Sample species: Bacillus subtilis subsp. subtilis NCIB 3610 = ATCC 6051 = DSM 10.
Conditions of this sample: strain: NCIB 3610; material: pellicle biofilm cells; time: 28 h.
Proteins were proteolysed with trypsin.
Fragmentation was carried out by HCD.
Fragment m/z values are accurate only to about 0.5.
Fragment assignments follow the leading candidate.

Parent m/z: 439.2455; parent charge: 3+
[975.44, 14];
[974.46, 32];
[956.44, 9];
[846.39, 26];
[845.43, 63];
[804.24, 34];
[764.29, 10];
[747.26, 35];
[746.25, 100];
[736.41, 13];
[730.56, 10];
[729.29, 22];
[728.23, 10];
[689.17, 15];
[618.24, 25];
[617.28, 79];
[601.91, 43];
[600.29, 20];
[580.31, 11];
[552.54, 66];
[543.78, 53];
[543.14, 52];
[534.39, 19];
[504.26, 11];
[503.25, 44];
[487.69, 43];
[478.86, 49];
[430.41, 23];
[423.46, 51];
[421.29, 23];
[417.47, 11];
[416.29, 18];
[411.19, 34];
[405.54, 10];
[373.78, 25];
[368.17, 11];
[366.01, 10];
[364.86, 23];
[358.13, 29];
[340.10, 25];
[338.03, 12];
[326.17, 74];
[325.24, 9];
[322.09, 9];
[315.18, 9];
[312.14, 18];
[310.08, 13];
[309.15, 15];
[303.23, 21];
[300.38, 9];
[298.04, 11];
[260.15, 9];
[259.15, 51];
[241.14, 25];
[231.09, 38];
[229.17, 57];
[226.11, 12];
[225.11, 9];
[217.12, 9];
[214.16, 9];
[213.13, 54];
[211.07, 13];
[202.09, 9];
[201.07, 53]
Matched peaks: 303.23 y2 +KR | 416.29 y3 +L | 503.25 y4 +S | 617.28 y5 +N | 309.15 y5++ | 746.25 y6 +E | 373.78 y6++ | 845.43 y7 +V | 423.46 y7++ | 974.46 y8 +E | 487.69 y8++ | 552.54 y9++ +E | 601.91 y10++ +V | 213.13 b2 +IV | 600.29 y5-NH3 | 729.29 y6-NH3 | 504.26 y4 isotope | 618.24 y5 isotope | 747.26 y6 isotope | 846.39 y7 isotope | 975.44 y8 isotope
Matches:
#1 IVEEVENSLKR: 0.99
Error: +0.3 ppm | Matched intensity: 46% | Source protein: Aldo-keto reductase YhdN (yhdN, P80874) | Protein positions: 103-113 | Protein's organism: Bacillus subtilis | Measured neutral mass: 1314.715 Da | Order not fixed by the main ion series: K10-R11